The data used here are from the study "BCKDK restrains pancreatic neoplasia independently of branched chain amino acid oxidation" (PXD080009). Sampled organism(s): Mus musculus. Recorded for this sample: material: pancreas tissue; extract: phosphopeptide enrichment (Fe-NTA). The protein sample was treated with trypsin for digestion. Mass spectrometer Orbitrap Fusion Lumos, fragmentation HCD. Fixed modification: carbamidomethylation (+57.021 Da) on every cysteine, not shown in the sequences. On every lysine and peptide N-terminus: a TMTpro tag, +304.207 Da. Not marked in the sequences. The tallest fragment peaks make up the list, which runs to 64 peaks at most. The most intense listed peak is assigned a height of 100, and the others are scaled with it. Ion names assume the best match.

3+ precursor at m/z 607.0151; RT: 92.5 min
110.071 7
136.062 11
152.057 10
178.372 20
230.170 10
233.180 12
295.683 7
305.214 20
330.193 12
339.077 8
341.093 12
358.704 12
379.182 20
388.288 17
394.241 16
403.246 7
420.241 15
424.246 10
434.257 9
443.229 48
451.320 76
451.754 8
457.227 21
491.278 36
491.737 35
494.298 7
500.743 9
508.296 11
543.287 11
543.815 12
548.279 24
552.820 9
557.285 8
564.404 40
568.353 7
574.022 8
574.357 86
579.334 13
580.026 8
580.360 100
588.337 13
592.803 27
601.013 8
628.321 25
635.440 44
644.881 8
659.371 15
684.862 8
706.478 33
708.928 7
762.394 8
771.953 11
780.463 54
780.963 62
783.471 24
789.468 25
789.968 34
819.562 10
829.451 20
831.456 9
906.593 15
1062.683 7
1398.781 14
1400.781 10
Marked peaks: b2²⁺ = 295.68 | tag ion = 305.21 | b3-H3PO4²⁺ = 330.19 | b4-H3PO4²⁺ = 358.70 | b3²⁺ = 379.18 | b1 = 434.26 | y1 = 451.32 | b6-H3PO4²⁺ = 451.75 | b5²⁺ = 457.23 | b6-H2O²⁺ = 491.74 | b6²⁺ = 500.74 | b7-H3PO4²⁺ = 508.30 | b8-H3PO4²⁺ = 543.82 | b7-H2O²⁺ = 548.28 | b7²⁺ = 557.29 | y2 = 564.40 | parent-H3PO4³⁺ = 574.36 | b9-H3PO4²⁺ = 579.33 | b8²⁺ = 592.80 | parent-H2O³⁺ = 601.01 | b9²⁺ = 628.32 | y3 = 635.44 | b10²⁺ = 684.86 | y4 = 706.48 | y5 = 819.56 | y6 = 906.59 | y8 = 1062.68
Peptide candidates:
#1 ERS[Phospho]GVSLAALK	0.99
Chemical formula: C64[13C]14H138N17[15N]4O25P; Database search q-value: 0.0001; Residues whose order the peaks leave open: G4-V5